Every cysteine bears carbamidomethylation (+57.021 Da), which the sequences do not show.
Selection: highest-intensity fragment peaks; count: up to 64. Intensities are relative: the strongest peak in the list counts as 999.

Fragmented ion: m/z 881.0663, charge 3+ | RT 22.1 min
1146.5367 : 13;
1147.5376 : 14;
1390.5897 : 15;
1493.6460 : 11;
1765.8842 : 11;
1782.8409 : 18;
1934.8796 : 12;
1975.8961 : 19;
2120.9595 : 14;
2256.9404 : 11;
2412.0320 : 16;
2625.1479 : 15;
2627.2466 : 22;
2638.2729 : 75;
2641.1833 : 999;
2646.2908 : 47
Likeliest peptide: PGTCHLGSSLHSGCQQNCFQPIR 0.60
Neutral mass: 2640.177 Da
Peak annotations:
1146.5367 : 13 "none";
1147.5376 : 14 "b11";
1390.5897 : 15 "y11-NH3";
1493.6460 : 11 "none";
1765.8842 : 11 "none";
1782.8409 : 18 "none";
1934.8796 : 12 "none";
1975.8961 : 19 "y17";
2120.9595 : 14 "none";
2256.9404 : 11 "b20";
2412.0320 : 16 "none";
2625.1479 : 15 "none";
2627.2466 : 22 "none";
2638.2729 : 75 "none";
2641.1833 : 999 "precursor";
2646.2908 : 47 "none"

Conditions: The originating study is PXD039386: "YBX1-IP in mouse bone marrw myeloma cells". Sampled organism(s): Mus musculus. Experimental condition: material: bone marrow myeloma cells; treatment: immunoprecipitation with anti-YBX1 antibody; extract: YBX1 immunoprecipitate, in-gel trypsin digest. Protease: trypsin. The instrument in this experiment was Q Exactive HF; ions were fragmented by CID.